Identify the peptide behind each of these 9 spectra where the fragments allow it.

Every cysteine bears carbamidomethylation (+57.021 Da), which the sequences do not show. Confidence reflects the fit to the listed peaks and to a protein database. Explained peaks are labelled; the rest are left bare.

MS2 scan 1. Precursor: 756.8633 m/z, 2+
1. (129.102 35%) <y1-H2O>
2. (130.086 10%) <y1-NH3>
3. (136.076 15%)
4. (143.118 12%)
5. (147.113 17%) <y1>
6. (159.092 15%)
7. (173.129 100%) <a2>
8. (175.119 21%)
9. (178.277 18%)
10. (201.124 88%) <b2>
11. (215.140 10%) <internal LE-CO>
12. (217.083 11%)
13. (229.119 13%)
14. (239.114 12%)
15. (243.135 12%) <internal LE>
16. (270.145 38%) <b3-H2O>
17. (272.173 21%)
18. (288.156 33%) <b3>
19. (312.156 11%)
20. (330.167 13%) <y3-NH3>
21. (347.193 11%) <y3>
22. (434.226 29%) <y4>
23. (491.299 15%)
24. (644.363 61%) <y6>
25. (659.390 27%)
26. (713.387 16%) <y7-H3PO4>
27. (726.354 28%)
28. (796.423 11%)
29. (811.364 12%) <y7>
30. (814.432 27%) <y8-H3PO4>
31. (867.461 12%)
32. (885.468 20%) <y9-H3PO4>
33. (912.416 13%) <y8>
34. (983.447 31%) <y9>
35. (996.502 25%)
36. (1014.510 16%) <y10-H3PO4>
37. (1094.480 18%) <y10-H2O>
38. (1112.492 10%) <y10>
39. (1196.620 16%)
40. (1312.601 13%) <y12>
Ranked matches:
* SLSLEATS[+79.9663]PLSAEK - very high
Modified residues: phosphorylation on S8
Bond coverage: 10 of 13

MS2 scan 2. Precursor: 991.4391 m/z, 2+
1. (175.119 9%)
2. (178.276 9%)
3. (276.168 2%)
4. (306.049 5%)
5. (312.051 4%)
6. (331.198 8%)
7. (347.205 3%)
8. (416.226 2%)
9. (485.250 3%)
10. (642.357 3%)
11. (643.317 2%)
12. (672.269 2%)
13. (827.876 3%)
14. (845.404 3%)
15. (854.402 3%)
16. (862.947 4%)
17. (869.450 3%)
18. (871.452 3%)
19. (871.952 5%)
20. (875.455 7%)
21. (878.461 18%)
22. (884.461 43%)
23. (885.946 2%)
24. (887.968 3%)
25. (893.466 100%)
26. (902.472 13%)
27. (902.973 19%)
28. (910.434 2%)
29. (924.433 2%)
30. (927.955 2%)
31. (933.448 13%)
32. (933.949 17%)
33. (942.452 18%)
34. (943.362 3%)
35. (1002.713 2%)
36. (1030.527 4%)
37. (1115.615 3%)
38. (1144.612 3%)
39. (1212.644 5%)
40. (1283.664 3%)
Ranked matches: unknown

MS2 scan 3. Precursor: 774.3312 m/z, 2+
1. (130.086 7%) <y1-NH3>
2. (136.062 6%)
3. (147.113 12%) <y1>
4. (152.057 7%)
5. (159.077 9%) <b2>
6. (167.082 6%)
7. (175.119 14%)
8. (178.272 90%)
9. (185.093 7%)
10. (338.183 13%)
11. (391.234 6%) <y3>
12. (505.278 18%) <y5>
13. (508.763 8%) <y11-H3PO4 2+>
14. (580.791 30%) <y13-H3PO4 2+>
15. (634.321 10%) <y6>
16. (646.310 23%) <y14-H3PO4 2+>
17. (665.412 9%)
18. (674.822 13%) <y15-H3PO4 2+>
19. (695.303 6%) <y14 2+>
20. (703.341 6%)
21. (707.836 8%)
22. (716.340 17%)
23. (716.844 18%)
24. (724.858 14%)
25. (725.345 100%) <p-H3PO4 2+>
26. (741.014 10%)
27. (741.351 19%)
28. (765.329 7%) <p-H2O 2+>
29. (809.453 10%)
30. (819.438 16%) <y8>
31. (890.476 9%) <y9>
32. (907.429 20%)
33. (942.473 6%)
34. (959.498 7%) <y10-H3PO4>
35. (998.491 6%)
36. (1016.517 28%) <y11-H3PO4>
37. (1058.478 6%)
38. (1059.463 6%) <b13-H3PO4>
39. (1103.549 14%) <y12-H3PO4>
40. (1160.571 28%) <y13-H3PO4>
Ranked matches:
* TGMGSGS[+79.9663]AGKEGGPFK - very high
Modified residues: phosphorylation on S7
Bond coverage: 7 of 15

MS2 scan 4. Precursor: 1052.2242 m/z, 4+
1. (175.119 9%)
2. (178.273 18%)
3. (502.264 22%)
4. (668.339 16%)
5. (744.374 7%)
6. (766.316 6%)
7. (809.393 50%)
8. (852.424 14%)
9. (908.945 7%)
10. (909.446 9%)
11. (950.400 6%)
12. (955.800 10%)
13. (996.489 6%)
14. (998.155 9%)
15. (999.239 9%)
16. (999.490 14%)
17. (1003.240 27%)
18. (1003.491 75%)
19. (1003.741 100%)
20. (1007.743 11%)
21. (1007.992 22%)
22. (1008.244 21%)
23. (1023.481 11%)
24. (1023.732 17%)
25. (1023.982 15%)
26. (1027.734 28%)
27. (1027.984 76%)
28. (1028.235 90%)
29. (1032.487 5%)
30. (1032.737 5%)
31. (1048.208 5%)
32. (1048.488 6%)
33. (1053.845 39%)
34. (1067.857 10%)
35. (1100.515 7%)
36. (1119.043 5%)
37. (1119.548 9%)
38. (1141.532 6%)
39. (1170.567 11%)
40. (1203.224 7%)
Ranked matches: no peptide assigned

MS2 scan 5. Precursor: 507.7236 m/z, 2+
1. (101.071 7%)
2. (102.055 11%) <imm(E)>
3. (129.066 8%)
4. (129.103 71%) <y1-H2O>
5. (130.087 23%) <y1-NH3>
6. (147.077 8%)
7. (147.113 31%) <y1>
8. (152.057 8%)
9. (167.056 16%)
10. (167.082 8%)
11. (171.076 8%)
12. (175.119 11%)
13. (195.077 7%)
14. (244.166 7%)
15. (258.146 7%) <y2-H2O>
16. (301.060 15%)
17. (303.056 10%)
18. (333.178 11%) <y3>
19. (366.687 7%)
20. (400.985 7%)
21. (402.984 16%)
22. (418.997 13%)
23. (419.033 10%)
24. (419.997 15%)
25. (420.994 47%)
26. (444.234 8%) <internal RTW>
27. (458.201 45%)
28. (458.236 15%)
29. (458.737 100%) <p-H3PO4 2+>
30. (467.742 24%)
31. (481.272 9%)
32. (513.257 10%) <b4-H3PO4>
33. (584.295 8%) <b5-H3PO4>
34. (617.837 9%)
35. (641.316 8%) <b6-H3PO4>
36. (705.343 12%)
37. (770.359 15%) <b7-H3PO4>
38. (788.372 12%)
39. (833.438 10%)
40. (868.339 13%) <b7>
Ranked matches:
* S[+79.9663]RTWAGEK - moderate
* SRT[+79.9663]WAGEK - very low
The doubt is over which residue is modified.

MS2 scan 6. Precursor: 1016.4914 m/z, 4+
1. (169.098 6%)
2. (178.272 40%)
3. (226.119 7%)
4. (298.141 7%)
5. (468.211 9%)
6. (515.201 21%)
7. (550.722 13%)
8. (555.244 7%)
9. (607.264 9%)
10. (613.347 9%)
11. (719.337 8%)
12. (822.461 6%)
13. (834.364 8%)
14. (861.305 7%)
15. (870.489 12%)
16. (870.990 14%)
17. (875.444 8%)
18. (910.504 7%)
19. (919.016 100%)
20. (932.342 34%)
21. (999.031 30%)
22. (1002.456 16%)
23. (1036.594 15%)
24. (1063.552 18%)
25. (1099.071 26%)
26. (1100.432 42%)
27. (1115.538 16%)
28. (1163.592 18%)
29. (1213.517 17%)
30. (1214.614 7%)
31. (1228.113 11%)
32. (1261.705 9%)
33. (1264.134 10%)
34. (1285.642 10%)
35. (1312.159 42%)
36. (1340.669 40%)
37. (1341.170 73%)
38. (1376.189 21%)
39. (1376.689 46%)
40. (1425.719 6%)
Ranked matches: no peptide assigned

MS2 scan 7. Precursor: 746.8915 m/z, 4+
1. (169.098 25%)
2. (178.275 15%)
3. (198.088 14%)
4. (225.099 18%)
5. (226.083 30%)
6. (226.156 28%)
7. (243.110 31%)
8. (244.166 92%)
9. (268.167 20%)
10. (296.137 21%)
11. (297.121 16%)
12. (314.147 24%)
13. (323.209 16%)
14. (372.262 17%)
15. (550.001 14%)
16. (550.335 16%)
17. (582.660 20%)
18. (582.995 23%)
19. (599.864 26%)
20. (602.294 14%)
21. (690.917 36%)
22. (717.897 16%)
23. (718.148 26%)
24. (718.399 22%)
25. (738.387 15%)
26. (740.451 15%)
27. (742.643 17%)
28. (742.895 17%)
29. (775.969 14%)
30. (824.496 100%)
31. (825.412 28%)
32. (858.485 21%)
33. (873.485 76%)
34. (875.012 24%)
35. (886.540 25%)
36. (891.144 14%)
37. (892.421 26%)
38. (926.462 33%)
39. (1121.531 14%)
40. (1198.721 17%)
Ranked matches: none found

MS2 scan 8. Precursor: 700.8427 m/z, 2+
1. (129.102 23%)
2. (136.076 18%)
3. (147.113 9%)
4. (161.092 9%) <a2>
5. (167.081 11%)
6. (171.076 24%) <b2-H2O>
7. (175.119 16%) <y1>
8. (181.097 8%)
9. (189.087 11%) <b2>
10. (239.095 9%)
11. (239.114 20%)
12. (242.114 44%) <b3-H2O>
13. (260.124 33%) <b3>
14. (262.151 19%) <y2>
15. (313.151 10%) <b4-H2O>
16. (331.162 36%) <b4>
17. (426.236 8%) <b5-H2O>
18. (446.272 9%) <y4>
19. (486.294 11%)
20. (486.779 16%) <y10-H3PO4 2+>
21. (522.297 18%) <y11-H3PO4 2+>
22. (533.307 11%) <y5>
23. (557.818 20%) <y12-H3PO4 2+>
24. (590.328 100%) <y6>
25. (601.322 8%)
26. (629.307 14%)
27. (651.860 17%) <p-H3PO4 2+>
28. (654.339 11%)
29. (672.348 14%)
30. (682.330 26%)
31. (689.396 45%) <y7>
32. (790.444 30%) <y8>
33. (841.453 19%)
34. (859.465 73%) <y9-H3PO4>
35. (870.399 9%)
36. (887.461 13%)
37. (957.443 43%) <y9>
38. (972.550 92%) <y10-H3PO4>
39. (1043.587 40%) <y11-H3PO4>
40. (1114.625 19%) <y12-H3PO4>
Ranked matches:
* TSAALS[+79.9663]TVGSAISR - high
Modified residues: phosphorylation on S6
Bond coverage: 11 of 13

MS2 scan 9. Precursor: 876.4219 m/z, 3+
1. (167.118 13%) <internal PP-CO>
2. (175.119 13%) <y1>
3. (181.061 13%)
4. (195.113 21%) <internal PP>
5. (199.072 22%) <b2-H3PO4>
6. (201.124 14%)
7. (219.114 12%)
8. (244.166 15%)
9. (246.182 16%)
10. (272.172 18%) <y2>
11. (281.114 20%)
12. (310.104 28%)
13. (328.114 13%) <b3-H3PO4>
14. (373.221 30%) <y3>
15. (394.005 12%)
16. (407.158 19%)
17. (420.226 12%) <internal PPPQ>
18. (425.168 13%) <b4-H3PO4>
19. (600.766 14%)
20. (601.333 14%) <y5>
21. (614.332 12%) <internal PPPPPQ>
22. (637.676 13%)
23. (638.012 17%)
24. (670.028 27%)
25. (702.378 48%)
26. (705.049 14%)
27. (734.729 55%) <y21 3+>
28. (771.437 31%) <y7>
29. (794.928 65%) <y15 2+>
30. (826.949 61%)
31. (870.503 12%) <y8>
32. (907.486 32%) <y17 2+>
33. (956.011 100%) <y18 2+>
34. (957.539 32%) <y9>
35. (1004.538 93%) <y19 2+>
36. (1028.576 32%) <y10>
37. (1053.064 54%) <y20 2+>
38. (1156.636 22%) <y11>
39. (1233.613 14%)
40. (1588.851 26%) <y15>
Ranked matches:
* [+42.0106]-SS[+79.9663]EPPPPPQPPTHQASVGLLDTPR - moderate
* [+42.0106]-S[+79.9663]SEPPPPPQPPTHQASVGLLDTPR - very low
The doubt is over which residue is modified.

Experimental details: Organisms in this study: Saccharomyces cerevisiae and Homo sapiens. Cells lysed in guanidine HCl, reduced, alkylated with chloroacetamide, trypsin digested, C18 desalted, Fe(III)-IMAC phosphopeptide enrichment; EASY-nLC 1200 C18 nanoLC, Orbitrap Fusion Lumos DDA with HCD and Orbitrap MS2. MS used: Orbitrap Fusion Lumos.